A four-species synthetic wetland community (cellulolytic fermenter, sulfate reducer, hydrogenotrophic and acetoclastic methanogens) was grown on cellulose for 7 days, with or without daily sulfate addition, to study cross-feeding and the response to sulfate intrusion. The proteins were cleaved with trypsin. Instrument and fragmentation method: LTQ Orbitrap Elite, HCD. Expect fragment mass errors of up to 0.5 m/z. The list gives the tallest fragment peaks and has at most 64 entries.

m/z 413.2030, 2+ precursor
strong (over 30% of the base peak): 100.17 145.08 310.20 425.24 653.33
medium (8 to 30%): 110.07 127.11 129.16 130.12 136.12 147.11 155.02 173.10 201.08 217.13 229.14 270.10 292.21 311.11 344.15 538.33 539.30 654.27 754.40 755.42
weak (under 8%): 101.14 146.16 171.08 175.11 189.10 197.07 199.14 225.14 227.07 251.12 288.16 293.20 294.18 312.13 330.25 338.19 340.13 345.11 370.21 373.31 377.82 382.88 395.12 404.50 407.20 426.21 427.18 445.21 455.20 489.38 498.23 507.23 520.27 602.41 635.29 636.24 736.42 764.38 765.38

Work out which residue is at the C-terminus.
That is lysine (K).

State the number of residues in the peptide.
Length: 7 residues.

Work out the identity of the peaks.
129.16 y1-H2O, 136.12 imm Y, 145.08 a2, 147.11 y1, 155.02 b2-H2O, 173.10 b2, 270.10 b3-H2O, 288.16 b3, 292.21 y2-H2O, 310.20 y2, 407.20 y3-H2O, 425.24 y3, 426.21 y3 13C, 498.23 b5-H2O, 520.27 y4-H2O, 538.33 y4, 539.30 y4 13C, 635.29 y5-H2O, 653.33 y5, 654.27 y5 13C, 736.42 y6-H2O, 754.40 y6, 755.42 y6 13C

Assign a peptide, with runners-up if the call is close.
ATDIDYK (0.99)

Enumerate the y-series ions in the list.
y1, y2, y3, y4, y5 and y6.

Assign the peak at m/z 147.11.
The identity of the m/z 147.11 peak is y1: the last residue (K), charge 1+.